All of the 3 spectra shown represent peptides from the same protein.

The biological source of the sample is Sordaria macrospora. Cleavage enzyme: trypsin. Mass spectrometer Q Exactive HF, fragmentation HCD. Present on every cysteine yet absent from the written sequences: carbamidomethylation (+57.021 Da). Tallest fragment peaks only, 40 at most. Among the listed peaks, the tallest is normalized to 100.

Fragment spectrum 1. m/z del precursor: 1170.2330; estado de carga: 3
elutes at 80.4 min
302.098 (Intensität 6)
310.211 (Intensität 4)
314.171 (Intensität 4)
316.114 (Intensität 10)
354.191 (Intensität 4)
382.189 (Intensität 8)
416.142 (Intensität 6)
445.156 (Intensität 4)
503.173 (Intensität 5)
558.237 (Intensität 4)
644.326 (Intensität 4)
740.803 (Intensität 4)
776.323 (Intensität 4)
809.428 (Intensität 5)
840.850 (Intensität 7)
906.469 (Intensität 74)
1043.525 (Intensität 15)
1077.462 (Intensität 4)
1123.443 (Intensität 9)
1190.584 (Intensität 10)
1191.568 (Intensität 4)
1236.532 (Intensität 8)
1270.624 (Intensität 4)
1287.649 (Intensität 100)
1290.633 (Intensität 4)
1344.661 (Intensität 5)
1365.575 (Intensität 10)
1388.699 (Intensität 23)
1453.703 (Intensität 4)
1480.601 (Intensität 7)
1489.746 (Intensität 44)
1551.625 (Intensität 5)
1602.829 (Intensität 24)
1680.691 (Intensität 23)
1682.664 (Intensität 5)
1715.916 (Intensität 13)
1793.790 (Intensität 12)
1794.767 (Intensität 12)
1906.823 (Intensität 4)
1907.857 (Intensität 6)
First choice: DGENSTFDKELEDAEIIITTPFHPGYLTAER, 99%
Ion assignments:
- b3, 302.098
- internal AEI, 314.171
- internal EDA, 316.114
- internal PFH, 382.189
- b4, 416.142
- internal EDAE, 445.156
- b5, 503.173
- y11²⁺, 644.326
- b13²⁺, 740.803
- b14²⁺, 776.323
- y7, 809.428
- b15²⁺, 840.850
- y8, 906.469
- y9, 1043.525
- b10, 1123.443
- y10, 1190.584
- b11, 1236.532
- y11-NH3, 1270.624
- y11, 1287.649
- b12, 1365.575
- y12, 1388.699
- b13, 1480.601
- y13, 1489.746
- b14, 1551.625
- y14, 1602.829
- b15, 1680.691
- y15, 1715.916
- b16, 1793.790
- b17, 1906.823

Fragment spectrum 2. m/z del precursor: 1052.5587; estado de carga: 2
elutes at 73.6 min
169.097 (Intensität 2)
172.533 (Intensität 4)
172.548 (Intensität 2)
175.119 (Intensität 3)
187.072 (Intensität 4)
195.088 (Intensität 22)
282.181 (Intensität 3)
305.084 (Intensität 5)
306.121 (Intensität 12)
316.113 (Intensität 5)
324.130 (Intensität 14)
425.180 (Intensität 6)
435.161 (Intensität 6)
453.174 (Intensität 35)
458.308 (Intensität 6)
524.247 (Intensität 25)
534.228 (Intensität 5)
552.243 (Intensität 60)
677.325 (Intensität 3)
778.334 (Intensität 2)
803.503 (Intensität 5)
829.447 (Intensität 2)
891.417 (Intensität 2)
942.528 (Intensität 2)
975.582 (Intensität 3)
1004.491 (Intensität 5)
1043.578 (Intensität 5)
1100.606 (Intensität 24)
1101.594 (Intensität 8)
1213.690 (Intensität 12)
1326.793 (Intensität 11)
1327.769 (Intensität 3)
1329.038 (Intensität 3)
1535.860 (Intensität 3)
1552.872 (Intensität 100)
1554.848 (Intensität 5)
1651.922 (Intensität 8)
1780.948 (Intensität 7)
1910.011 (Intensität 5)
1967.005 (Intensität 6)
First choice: HGEEVPELLGTIQNELGIR, 99%
Ion assignments:
- y1, 175.119
- internal GE, 187.072
- b2, 195.088
- b3-H2O, 306.121
- internal GEE, 316.113
- b3, 324.130
- a4, 425.180
- b4-H2O, 435.161
- b4, 453.174
- y4, 458.308
- a5, 524.247
- b5-H2O, 534.228
- b5, 552.243
- b7, 778.334
- y7, 829.447
- b8, 891.417
- y8, 942.528
- b9, 1004.491
- y9, 1043.578
- y10, 1100.606
- y11, 1213.690
- y12, 1326.793
- y14-NH3, 1535.860
- y14, 1552.872
- y15, 1651.922
- y16, 1780.948
- y17, 1910.011

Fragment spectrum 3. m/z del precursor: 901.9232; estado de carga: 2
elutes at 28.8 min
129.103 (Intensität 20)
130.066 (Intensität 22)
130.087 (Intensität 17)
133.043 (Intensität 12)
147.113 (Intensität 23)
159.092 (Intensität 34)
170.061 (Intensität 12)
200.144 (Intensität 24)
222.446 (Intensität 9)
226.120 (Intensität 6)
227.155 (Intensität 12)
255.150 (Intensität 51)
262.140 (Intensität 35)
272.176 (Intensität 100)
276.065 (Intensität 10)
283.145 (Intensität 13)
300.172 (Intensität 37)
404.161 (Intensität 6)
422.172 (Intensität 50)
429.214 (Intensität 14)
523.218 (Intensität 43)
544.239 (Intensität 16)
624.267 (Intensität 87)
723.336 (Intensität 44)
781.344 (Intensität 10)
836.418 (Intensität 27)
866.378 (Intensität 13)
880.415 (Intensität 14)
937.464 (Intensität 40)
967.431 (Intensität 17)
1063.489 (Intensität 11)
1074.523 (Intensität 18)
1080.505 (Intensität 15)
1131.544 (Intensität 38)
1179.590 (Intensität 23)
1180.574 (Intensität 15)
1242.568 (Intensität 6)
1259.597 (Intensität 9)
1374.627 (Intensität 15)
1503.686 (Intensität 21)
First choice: WLEDQGHTLVTTCDK, 99%
Ion assignments:
- y1-H2O, 129.103
- y1-NH3, 130.087
- C(cam) immonium, 133.043
- y1, 147.113
- W immonium, 159.092
- y2, 262.140
- a2, 272.176
- internal CD, 276.065
- b2, 300.172
- y3-H2O, 404.161
- y3, 422.172
- b3, 429.214
- y4, 523.218
- b4, 544.239
- y5, 624.267
- y6, 723.336
- y7, 836.418
- b7, 866.378
- y8, 937.464
- b8, 967.431
- b9-NH3, 1063.489
- y9, 1074.523
- b9, 1080.505
- y10, 1131.544
- b10, 1179.590
- y11-NH3, 1242.568
- y11, 1259.597
- y12, 1374.627
- y13, 1503.686

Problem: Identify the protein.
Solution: Formate dehydrogenase (SMACR_02657, A0A8S9A2M9).

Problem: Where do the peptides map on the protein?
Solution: HGEEVPELLGTIQNELGIR (87-105), WLEDQGHTLVTTCDK (107-121), DGENSTFDKELEDAEIIITTPFHPGYLTAER (122-152).

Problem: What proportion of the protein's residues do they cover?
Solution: 65 of 450 residues, which is 14%.